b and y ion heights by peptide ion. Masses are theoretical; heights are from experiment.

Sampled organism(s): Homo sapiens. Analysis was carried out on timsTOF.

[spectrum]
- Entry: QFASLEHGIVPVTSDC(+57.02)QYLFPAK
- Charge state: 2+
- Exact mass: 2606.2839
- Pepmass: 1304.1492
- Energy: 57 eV
m/z | norm. int. | Ion
----- | ----- | -----
1082.563 | 100 | b10
462.271 | 84 | y4
813.389 | 80 | b7
870.410 | 67 | b8
315.203 | 59 | y3

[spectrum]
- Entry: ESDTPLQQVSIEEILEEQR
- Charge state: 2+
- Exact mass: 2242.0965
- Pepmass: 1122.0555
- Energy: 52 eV
m/z | norm. int. | Ion
----- | ----- | -----
643.293 | 100 | b6
303.178 | 84 | y2
530.209 | 77 | b5
432.220 | 67 | y3
787.431 | 64 | y6
674.347 | 63 | y5
561.263 | 45 | y4
433.157 | 42 | b4
916.473 | 42 | y7
998.479 | 41 | b9
1569.764 | 36 | b14
899.411 | 35 | b8
771.352 | 34 | b7
1245.632 | 26 | y10
1344.701 | 24 | y11
1327.638 | 23 | b12
1045.516 | 19 | y8

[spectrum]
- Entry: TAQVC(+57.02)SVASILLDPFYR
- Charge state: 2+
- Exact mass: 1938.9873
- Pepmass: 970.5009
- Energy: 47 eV
m/z | norm. int. | Ion
----- | ----- | -----
810.414 | 100 | y6
301.151 | 78 | b3
697.330 | 62 | y5
746.350 | 60 | b7
647.282 | 45 | b6
817.387 | 44 | b8
1123.615 | 42 | y9
1036.583 | 18 | y8
1017.503 | 12 | b10

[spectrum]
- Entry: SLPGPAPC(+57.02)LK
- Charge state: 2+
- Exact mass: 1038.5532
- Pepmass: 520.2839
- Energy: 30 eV
m/z | norm. int. | Ion
----- | ----- | -----
742.392 | 100 | y7
420.228 | 94 | y3
839.444 | 55 | y8
517.280 | 44 | y4
260.197 | 39 | y2
588.317 | 36 | y5
685.370 | 34 | y6
893.455 | 23 | b9

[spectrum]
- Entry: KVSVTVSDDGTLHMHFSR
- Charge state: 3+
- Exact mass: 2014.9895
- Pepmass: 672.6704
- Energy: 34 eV
m/z | norm. int. | Ion
----- | ----- | -----
543.269 | 100 | y9++
701.812 | 85 | y12++
677.319 | 83 | y5
546.278 | 74 | y4
670.346 | 71 | b13++
514.758 | 71 | y8++
801.870 | 70 | y14++
851.404 | 69 | y15++
464.235 | 67 | y7++
414.271 | 63 | b4
814.378 | 55 | y6
751.346 | 51 | y13++
466.240 | 48 | b9++
515.319 | 48 | b5
658.296 | 44 | y11++
701.419 | 44 | b7
262.151 | 44 | y2
614.387 | 43 | b6
735.867 | 43 | b14++
944.455 | 36 | y17++
1402.617 | 35 | y12
1085.531 | 30 | y9
894.920 | 29 | y16++
927.462 | 28 | y7
351.213 | 25 | b7++
1202.626 | 16 | b12

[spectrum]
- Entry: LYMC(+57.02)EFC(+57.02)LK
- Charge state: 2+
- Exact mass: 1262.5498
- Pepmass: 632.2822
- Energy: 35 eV
m/z | norm. int. | Ion
----- | ----- | -----
856.369 | 100 | y6
696.339 | 80 | y5
987.410 | 73 | y7
420.228 | 68 | y3
567.296 | 66 | y4
277.155 | 42 | b2
1150.473 | 9 | y8

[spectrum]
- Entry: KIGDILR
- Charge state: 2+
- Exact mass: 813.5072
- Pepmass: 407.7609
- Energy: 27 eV
m/z | norm. int. | Ion
----- | ----- | -----
573.336 | 100 | y5
686.420 | 75 | y6
401.287 | 28 | y3
640.403 | 14 | b6
242.186 | 11 | b2
288.203 | 8 | y2
299.208 | 6 | b3
516.314 | 2 | y4